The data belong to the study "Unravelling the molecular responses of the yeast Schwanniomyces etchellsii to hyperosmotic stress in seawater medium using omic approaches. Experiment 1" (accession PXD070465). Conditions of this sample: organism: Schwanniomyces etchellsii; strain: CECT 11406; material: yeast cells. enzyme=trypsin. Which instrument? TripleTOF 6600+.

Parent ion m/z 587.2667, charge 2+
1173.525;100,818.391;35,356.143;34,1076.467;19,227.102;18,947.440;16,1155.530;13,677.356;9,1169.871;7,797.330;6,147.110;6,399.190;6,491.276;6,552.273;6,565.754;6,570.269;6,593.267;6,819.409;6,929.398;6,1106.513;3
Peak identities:
mz,ion
147.110,y1 +K
818.391,y8
947.440,y9 +E
1076.467,y10 +E
227.102,b2 +PE
356.143,b3 +E
552.273,b5 +PV
1173.525,precursor
Assignment: PEEPVDSDASK
Conf.: very strong
Theoretical neutral mass: 1172.5197 Da
Matched intensity: 74%
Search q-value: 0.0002
Neutral mass: 1172.519 Da